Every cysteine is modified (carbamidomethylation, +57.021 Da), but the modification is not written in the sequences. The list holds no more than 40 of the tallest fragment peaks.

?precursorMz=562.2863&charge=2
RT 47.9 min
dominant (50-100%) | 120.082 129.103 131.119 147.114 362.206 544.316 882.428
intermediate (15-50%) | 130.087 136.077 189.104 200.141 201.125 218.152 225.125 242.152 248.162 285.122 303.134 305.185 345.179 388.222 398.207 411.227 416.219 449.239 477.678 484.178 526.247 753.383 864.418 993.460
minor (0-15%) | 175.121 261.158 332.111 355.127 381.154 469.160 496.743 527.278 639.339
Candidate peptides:
1. LQENLDYTK, confident, 99%
Modified residues: none
Molecular formula: C49H78N12O18
Explained intensity: 40%
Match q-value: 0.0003
From protein: Lipocalin/cytosolic fatty-acid binding domain-containing protein (A0A8R2R486)
Precursor neutral mass: 1122.558 Da
What each peak is:
y1 147.114
y2 248.162
y3 411.227
y5 639.339
y6 753.383
y7 882.428
b2 242.152
y1-H2O 129.103
y1-NH3 130.087
y7-H2O 864.418
y8-NH3 993.460
y8-H2O(2+) 496.743
b2-NH3 225.125
immonium Y 136.077

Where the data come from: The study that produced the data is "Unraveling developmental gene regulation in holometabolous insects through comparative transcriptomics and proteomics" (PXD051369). Sample origin: Bombyx mori. Recorded for this sample: material: whole animal; time: egg, freshly laid (white); stage: egg. The protease here was trypsin. How were the spectra acquired? On Orbitrap Exploris 480, using HCD.